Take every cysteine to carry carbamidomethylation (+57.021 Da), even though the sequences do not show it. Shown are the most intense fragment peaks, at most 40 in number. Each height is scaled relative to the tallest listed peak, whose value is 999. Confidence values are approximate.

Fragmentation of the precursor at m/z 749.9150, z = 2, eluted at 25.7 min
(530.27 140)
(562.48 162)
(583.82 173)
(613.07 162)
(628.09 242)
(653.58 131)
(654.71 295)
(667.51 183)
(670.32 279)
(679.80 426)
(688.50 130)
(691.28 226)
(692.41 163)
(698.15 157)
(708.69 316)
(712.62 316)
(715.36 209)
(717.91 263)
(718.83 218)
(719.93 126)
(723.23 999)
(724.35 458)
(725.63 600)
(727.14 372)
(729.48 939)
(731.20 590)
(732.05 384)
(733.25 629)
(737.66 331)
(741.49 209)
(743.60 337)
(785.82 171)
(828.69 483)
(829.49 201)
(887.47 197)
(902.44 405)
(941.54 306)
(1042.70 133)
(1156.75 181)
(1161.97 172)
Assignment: IMVTLLHEMQKR (confidence 90%)
PTMs: none | Chemical formula: C65H115N19O17S2 | Theoretical neutral mass: 1497.8160 Da | Precursor mass error: -0.4 ppm | Bonds covered: 5 of 11 | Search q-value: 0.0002 | Source protein: Acetyl-CoA acetyltransferase (B2M23_01195, A0AAC9QRC8) | Residues the ladder does not order: I1-M2, V3-L5, M9-R12
Fragment matches: a5 at 530.27; y4 at 562.48; y10²⁺ at 628.09; b6-H2O at 653.58; y5 at 691.28; y6 at 828.69; y6 M+1 at 829.49; y7 at 941.54

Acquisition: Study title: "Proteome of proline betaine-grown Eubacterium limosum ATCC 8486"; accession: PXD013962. Sample source (organism): Eubacterium limosum. The study asks which enzymes let the human gut acetogen Eubacterium limosum demethylate proline betaine to N-methyl proline. Cells grown on defined medium with proline betaine were profiled by proteomics, and the proteomes were compared with lactate-grown cells to find the proline betaine:tetrahydrofolate methyltransferase system. Recorded for this sample: strain: ATCC 8486; material: cells; medium: defined medium with 50 mM proline betaine; treatment: growth substrate proline betaine. The protease here was trypsin. The mass spectrometer was Orbitrap Fusion. Expect fragment mass errors of up to 0.5 m/z.